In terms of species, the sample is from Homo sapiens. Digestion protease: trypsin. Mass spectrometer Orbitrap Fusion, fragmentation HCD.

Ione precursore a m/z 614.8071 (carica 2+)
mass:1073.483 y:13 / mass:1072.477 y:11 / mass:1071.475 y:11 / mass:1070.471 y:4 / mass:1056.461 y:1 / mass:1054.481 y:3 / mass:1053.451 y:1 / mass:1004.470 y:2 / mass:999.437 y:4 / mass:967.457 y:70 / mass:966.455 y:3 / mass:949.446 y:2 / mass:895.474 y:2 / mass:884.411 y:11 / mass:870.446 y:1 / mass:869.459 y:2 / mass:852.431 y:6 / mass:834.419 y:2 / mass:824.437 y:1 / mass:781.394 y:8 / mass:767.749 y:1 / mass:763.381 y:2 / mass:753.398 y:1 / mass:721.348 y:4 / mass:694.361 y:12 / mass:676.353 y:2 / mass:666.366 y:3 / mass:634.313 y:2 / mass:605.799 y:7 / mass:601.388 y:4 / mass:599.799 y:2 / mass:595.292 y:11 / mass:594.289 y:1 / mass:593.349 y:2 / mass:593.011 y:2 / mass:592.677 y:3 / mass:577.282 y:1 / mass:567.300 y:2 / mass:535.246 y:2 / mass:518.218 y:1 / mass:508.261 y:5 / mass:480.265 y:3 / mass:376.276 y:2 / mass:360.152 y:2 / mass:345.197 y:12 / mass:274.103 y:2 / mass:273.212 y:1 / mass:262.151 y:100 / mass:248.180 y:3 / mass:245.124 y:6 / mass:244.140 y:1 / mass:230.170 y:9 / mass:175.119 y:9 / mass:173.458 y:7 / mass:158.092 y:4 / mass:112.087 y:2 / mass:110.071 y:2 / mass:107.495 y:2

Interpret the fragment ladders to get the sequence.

At charge 2+, a precursor m/z of 614.8071 gives a neutral mass of 1227.600 Da.

y ladder (C-terminus first), start = water + proton (19.018):
y1 175.119: +156.101 = R
y2 262.151: +87.032 = S
y 535.246: +273.095 = a gap that may be C(+57.02) + L/I, or S + W (this step gives no order)
y 634.313: +99.067 = V
y 721.348: +87.035 = S
y 884.411: +163.063 = Y
Gap from the last y ion to MH+: 344.20 = D with the terminal +229.16

b-ion ladder, read starting at the N-terminus, from a single proton (1.007):
b1 345.197: +344.190 = D with the terminal +229.16
b2 508.261: +163.064 = Y
b3 595.292: +87.031 = S
b4 694.361: +99.069 = V
b5 781.394: +87.033 = S
b6 852.431: +71.037 = A
b7 967.457: +115.026 = perhaps D
b8 1054.481: +87.024 = S
(MH+ - H2O) less the final b ion: 156.12 = R

Putting the steps together: (+229.16)-DYSVSA(115.026 Da)SR. This is not a full sequence.

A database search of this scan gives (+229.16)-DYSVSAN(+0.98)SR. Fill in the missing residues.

N(+0.98) weighs 115.027, for the gap of 115.026.
The whole peptide comes to 1227.593 Da, against 1227.600 measured.

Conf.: 99%
Fragment matches: 175.119 is y1; 262.151 is y2; 535.246 is y5; 634.313 is y6; 721.348 is y7; 884.411 is y8; 345.197 is b1; 508.261 is b2; 595.292 is b3; 694.361 is b4; 781.394 is b5; 852.431 is b6; 967.457 is b7; 1054.481 is b8; 158.092 is y1-NH3; 244.140 is y2-H2O; 245.124 is y2-NH3; 360.152 is y3-NH3; 518.218 is y5-NH3; 577.282 is b3-H2O; 676.353 is b4-H2O; 763.381 is b5-H2O; 834.419 is b6-H2O; 949.446 is b7-H2O; 480.265 is a2; 567.300 is a3; 666.366 is a4; 753.398 is a5; 824.437 is a6; 605.799 is precursor-H2O 2+; 274.103 is int SAN(+0.98); 112.087 is imm R-NH3; 230.170 is cleaved tag